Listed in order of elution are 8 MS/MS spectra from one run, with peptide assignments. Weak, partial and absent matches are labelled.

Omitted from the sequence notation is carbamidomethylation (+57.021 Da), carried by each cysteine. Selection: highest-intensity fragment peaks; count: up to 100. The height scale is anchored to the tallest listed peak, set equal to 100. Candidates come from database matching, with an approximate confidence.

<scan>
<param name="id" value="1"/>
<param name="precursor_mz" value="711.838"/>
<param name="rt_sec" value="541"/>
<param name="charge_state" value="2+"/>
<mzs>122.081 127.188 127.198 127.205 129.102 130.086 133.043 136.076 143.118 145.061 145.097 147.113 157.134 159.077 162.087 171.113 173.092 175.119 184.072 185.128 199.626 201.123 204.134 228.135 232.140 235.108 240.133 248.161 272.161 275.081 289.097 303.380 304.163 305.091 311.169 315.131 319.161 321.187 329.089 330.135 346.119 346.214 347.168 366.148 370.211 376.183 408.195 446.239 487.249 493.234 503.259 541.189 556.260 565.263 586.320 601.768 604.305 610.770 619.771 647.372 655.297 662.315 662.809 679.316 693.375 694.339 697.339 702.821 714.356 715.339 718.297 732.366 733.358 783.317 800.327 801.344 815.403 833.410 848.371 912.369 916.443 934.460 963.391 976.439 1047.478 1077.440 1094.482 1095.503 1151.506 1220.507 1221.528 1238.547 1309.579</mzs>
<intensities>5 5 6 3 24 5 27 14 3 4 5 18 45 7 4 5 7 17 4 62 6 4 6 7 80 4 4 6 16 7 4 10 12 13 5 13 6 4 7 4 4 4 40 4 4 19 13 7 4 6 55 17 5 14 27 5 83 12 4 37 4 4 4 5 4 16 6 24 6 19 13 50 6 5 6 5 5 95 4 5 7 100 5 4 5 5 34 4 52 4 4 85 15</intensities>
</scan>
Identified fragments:
y9+: 934.460
y8+: 833.410
y12+: 1238.547
y6+: 604.305
y2+: 232.140
b2+: 185.128
y5+: 503.259
y11+: 1151.506
y7+: 732.366
a2+: 157.134
y3+: 347.168
y10+: 1094.482
Imm-C(cam): 133.043
y7-NH3+: 715.339
y1+: 175.119
b3+: 272.161
y13+: 1309.579
internal SGC: 305.091
y12-H2O++: 610.770
y9-H2O+: 916.443
internal AS: 159.077
y4+: 446.239
y7-H2O+: 714.356
y8-H2O+: 815.403
b4-H2O+: 311.169
y12-NH3+: 1221.528
internal SG: 145.061
y12++: 619.771
y13++: 655.297
Possible sequences: {"LASGCTTQTGVDGR": 0.99}
Bond coverage: 13 of 13

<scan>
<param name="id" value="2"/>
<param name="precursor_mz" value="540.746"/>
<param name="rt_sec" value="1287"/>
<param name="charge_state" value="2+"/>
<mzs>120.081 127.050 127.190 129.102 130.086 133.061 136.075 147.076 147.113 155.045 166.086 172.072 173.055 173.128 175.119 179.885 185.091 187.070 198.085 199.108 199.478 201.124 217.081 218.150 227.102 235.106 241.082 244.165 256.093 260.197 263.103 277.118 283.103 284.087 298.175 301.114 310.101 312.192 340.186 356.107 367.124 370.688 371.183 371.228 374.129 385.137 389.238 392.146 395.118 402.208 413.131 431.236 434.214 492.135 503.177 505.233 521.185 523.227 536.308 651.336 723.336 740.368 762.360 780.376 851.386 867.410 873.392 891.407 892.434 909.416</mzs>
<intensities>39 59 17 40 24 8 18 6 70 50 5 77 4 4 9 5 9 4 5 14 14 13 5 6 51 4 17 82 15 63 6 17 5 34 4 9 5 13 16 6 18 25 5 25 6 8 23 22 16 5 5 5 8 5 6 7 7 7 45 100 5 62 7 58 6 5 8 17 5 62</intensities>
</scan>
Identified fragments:
y5+: 651.336
b2+: 172.072
y1+: 147.113
y2+: 260.197
y7+: 909.416
y6+: 780.376
b2-NH3+: 155.045
y4+: 536.308
y1-H2O+: 129.102
Imm-F: 120.081
b3-NH3+: 284.087
y3-H2O+: 371.228
y1-NH3+: 130.086
y3+: 389.238
internal EDF: 392.146
internal FE: 277.118
y7-H2O+: 891.407
b3+: 301.114
y6-H2O+: 762.360
internal DFEL: 505.233
internal EEDF: 521.185
internal DF: 263.103
b3-H2O+: 283.103
b4-NH3+: 413.131
internal DF-CO: 235.106
Possible sequences: {"GNEEDFELK": 0.99}
Bond coverage: 7 of 8

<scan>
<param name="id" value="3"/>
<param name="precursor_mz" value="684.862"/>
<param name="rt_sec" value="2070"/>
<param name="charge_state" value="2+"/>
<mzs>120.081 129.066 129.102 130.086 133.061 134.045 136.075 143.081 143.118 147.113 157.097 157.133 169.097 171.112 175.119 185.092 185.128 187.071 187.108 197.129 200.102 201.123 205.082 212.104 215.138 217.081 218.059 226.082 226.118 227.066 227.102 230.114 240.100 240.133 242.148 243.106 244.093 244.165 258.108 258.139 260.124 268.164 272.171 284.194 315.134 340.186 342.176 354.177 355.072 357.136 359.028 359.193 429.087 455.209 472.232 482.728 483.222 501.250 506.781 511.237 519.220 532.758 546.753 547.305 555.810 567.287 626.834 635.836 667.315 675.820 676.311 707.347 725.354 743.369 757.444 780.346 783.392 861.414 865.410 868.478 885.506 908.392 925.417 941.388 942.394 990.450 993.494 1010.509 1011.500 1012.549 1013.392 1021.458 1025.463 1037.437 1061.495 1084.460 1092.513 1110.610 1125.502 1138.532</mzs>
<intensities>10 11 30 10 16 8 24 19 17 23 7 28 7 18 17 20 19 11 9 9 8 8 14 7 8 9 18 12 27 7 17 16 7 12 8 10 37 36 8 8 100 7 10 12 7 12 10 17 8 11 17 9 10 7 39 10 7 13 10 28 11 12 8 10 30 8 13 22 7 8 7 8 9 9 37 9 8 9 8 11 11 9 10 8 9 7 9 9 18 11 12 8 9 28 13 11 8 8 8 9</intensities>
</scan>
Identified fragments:
y7+: 757.444
y1-H2O+: 129.102
y10++: 555.810
y1+: 147.113
a3+: 230.114
y8+: 885.506
b2+: 187.071
y8-NH3+: 868.478
y1-NH3+: 130.086
b3+: 258.108
y10+: 1110.610
b5+: 483.222
b3-H2O+: 240.100
Possible sequences: {"ADAPQQPTEVALK via the M+1 peak": 0.70}

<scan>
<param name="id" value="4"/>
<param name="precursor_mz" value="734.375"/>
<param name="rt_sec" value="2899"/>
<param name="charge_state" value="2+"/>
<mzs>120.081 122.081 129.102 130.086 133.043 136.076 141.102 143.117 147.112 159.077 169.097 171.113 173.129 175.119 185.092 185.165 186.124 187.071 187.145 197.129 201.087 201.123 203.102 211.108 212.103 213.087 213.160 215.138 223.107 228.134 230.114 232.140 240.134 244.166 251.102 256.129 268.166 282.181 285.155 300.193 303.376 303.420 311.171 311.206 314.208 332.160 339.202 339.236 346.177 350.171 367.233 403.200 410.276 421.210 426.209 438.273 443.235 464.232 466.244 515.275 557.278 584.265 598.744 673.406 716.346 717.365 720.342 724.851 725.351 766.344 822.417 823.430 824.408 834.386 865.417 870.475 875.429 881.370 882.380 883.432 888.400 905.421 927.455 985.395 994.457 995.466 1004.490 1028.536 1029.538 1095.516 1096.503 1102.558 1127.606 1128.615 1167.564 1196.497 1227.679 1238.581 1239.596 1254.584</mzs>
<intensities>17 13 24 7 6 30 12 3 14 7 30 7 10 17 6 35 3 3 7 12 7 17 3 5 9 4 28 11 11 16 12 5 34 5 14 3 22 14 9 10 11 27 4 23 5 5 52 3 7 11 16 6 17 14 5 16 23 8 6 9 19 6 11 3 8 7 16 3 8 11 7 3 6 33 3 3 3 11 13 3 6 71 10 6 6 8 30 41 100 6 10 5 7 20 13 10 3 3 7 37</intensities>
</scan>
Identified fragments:
y8+: 905.421
y11+: 1254.584
a2+: 185.165
y7+: 834.386
y9+: 1004.490
Imm-Y: 136.076
b2+: 213.160
y4+: 443.235
y5+: 557.278
y1+: 175.119
y6+: 720.342
b3-H2O+: 282.181
internal SYVA: 421.210
internal SYV: 350.171
b3+: 300.193
internal VAN: 285.155
y8-NH3+: 888.400
y2+: 232.140
y4-NH3+: 426.209
internal SYV-H2O: 332.160
Possible sequences: {"VLSYVANYNPNGR via the M+1 peak": 0.99}
Bond coverage: 10 of 12

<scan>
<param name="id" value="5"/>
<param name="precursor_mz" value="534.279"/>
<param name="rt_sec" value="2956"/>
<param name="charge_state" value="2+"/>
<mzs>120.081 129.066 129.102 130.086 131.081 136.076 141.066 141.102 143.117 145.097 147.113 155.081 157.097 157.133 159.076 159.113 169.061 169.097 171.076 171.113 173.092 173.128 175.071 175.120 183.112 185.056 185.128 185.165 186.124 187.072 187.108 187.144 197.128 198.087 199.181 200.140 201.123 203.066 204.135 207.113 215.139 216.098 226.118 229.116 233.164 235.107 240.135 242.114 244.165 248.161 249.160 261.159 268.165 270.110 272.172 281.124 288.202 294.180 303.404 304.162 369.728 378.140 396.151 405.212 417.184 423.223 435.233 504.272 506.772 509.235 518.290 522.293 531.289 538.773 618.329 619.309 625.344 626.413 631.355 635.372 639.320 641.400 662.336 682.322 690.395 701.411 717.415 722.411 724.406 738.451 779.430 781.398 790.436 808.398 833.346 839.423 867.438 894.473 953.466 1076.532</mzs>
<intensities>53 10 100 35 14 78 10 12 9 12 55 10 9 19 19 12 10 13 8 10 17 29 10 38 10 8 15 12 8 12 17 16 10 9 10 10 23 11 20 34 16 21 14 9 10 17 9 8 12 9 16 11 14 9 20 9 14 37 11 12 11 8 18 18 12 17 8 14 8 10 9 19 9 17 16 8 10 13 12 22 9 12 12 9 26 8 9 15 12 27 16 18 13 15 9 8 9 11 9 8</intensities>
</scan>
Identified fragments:
y1-H2O+: 129.102
y1+: 147.113
Imm-F: 120.081
y2+: 294.180
y1-NH3+: 130.086
y5+: 635.372
internal GTG: 216.098
y4+: 522.293
a2+: 159.076
y3-H2O+: 405.212
y3+: 423.223
y7+: 779.430
y6+: 722.411
b2+: 187.072
b2-H2O+: 169.061
internal GTG-H2O: 198.087
b3-H2O+: 270.110
Possible sequences: {"EGTGSLVEFK via the M+1 peak": 0.99}
Bond coverage: 8 of 9

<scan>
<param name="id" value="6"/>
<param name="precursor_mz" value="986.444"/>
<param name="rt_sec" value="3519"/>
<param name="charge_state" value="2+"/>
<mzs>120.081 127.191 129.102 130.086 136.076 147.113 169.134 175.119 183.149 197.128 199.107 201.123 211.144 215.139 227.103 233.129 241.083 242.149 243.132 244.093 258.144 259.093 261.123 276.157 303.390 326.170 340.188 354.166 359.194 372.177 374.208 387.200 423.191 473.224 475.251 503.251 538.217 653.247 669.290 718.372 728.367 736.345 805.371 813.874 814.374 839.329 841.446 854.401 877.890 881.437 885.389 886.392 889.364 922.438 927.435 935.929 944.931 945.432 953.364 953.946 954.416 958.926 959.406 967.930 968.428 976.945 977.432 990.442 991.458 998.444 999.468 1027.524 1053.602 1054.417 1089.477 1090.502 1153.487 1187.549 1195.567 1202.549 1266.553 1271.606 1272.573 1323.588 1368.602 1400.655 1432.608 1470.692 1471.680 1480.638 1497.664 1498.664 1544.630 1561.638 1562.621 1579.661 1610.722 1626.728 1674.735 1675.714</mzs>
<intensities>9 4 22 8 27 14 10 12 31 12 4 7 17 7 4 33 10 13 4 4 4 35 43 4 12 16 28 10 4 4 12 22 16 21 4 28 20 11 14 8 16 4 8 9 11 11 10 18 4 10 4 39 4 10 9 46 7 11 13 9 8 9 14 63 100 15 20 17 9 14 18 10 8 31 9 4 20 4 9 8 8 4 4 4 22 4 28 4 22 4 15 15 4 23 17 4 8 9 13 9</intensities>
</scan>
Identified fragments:
y3+: 387.200
parent-NH3++: 977.432
y6+: 728.367
parent-H2O++: 976.945
y1+: 175.119
y13++ 13C: 814.374
y8+: 1027.524
y7+: 841.446
y13+: 1626.728
y13++: 813.874
y13-NH3++: 805.371
b2+: 244.093
y10+: 1271.606
y11+: 1400.655
Possible sequences: {"ENTPEEDEWLNNLPDR via the M+1 peak": 0.75}

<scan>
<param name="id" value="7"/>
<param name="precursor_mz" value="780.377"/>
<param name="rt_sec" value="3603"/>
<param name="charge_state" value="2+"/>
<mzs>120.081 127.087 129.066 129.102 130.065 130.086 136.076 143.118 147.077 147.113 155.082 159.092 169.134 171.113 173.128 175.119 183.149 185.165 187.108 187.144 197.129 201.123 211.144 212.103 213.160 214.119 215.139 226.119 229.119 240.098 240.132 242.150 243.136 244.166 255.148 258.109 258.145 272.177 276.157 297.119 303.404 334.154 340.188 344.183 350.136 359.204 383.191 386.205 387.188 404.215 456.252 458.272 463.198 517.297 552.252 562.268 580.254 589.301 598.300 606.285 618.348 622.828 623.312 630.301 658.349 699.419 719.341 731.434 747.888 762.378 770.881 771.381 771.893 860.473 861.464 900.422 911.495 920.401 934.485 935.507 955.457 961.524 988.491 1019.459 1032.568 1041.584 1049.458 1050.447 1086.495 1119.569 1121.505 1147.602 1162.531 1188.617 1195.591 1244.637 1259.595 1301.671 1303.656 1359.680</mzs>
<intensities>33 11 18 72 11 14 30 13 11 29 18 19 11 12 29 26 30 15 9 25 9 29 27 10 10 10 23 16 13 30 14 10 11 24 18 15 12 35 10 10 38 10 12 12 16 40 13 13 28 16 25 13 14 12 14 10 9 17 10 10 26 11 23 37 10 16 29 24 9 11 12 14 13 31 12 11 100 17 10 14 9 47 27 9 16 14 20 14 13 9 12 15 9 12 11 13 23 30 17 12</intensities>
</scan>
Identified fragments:
y1-H2O+: 129.102
y11++: 630.301
a2+: 272.177
y6+: 719.341
y1+: 147.113
y11+: 1259.595
y9+: 1049.458
Imm-W: 159.092
parent-H2O++ 13C: 771.381
y1-NH3+: 130.086
parent-H2O++: 770.881
y11-CH4SO+: 1195.591
y11-CH4SO++: 598.300
parent-CH4SO++: 747.888
Possible sequences: {"WLPLESNPDVM[Oxidation]NK via the M+1 peak": 0.75}

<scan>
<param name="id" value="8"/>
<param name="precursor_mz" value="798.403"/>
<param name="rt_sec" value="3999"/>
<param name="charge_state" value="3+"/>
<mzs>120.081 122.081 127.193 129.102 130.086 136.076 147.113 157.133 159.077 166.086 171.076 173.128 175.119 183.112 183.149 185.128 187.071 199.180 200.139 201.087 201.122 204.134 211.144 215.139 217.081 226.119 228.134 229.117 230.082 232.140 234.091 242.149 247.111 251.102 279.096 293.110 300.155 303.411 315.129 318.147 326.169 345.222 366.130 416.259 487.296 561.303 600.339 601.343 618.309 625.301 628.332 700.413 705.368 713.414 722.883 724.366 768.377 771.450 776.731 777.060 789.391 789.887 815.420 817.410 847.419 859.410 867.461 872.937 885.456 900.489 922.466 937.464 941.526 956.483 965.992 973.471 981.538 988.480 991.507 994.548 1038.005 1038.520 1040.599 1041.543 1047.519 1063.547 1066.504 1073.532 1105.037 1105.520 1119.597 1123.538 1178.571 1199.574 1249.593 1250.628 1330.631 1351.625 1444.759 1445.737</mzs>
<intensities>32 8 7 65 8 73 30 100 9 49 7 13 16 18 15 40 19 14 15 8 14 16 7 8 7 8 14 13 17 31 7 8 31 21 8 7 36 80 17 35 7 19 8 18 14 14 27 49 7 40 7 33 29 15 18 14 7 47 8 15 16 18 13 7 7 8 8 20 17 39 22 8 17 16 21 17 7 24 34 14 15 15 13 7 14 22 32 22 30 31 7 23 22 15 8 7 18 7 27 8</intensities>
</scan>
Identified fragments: none made
Possible sequences: none found

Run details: Protein cleavage by trypsin. How were the ions fragmented? By HCD.